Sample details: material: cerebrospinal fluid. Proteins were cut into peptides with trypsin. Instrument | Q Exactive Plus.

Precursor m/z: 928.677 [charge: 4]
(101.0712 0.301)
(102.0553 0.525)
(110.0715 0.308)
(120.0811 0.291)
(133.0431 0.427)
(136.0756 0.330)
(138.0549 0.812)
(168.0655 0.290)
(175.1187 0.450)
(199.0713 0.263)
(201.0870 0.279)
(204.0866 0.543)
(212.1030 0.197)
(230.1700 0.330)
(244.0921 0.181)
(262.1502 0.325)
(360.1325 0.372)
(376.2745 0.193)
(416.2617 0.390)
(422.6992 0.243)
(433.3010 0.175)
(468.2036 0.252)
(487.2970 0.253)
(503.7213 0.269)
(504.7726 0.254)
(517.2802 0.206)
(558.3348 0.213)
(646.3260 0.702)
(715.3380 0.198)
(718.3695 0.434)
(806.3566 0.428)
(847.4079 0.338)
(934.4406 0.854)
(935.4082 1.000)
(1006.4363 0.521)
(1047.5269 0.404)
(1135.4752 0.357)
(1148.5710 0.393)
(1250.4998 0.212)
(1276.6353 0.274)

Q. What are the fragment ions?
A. 175.1187 [y1], 416.2617 [y4], 487.2970 [y5], 558.3348 [y6], 718.3695 [y7], 847.4079 [y8], 934.4406 [y9], 1047.5269 [y10], 1148.5710 [y11], 1276.6353 [y12], 517.2802 [b3], 646.3260 [b4], 806.3566 [b5], 935.4082 [b6], 1006.4363 [b7], 1135.4752 [b8], 1250.4998 [b9], 201.0870 [internal EA], 244.0921 [internal DGA], 360.1325 [internal C[Carbamidomethyl]AQ], 101.0712 [Imm-Q], 102.0553 [Imm-E], 133.0431 [Imm-C(cam)], 230.1700 [intact tag]

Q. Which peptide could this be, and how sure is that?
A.
1. [TMT6plex]-EASEC[Carbamidomethyl]EAEDGGSAVC[Carbamidomethyl]AQVDGALQTLSEC[Carbamidomethyl]AAGALR (high, 99%)

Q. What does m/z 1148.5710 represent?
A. The m/z 1148.5710 peak is y11, meaning the last 11 residues (TLSECAAGALR), charge 1+.

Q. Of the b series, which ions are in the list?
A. b3, b4, b5, b6, b7, b8 and b9.